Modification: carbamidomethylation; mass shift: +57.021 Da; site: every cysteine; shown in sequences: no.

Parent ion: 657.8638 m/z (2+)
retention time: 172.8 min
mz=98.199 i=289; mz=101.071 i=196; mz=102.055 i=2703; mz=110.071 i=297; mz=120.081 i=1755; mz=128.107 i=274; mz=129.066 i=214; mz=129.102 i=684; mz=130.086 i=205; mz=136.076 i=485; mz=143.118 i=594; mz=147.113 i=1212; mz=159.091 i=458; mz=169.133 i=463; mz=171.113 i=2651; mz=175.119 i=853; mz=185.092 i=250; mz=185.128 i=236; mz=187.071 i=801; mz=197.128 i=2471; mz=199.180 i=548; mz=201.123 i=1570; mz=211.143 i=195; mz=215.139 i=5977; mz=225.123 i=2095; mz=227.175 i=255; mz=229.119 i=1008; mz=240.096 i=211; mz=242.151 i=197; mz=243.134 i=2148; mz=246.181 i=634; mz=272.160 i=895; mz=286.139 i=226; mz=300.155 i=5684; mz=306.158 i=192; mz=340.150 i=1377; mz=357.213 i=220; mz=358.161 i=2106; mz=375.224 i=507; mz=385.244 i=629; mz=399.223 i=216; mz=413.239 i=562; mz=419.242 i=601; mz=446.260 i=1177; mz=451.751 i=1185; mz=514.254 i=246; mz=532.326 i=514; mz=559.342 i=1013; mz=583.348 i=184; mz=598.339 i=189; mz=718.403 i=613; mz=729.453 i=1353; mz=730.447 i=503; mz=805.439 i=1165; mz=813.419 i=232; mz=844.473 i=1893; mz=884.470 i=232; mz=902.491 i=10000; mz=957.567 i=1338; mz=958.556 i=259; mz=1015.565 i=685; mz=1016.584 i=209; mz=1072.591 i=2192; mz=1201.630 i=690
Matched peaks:
147.113  y1
246.181  y2
375.224  y3
446.260  y4
559.342  y5
729.453  y7
844.473  y8
957.567  y9
1072.591  y10
243.134  b2
358.161  b3
129.102  y1-18
130.086  y1-17
357.213  y3-18
225.123  b2-18
340.150  b3-18
102.055  a1
215.139  a2
286.139  int. LDG
300.155  int. AEV
399.223  int. LDGI
413.239  int. IAEV
Top candidate: [+42.0106]-SLDLDGIIAEVK (99%)
Formula: C58H99N13O21; Calculated mass: 1313.7078 Da; Error: +4.0 ppm; Intensity explained: 50%; Cleavages seen: 9 of 11; From protein: Keratin, type II cytoskeletal 7 (KRT7, P08729); Location: 254-265; Neutral mass: 1313.713 Da; Order taken from the database: S1-L2, G6-I7

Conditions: The origin of the sample is Homo sapiens. Peptides were produced with trypsin as the protease. Dissociation method: HCD.